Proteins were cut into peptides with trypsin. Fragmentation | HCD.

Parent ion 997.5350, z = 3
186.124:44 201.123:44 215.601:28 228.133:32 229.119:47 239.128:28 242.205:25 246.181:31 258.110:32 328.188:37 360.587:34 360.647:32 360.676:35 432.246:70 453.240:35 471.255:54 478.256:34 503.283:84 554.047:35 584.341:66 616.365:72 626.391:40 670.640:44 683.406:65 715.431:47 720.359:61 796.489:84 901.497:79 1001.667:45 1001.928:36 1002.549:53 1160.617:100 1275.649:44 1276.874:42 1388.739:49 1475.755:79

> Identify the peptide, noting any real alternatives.
VAGKDIVIKEGEYISIDGTTGEVIAGEVK 0.99

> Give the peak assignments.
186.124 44 int. GK
201.123 44 int. IS
215.601 28 ?
228.133 32 b3
229.119 47 int. DI
239.128 28 ?
242.205 25 ?
246.181 31 y2
258.110 32 int. AGE
328.188 37 int. DIV
360.587 34 ?
360.647 32 ?
360.676 35 ?
432.246 70 y4
453.240 35 b5-18
471.255 54 b5
478.256 34 ?
503.283 84 y5
554.047 35 ?
584.341 66 b6
616.365 72 y6
626.391 40 ?
670.640 44 ?
683.406 65 b7
715.431 47 y7
720.359 61 ?
796.489 84 b8
901.497 79 y9
1001.667 45 ?
1001.928 36 ?
1002.549 53 y10
1160.617 100 y12
1275.649 44 y13
1276.874 42 ?
1388.739 49 y14
1475.755 79 y15

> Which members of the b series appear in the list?
b3, b5, b6, b7 and b8.

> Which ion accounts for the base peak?
At m/z 1160.617: y12, corresponding to the last 12 residues (GTTGEVIAGEVK), charge 1+.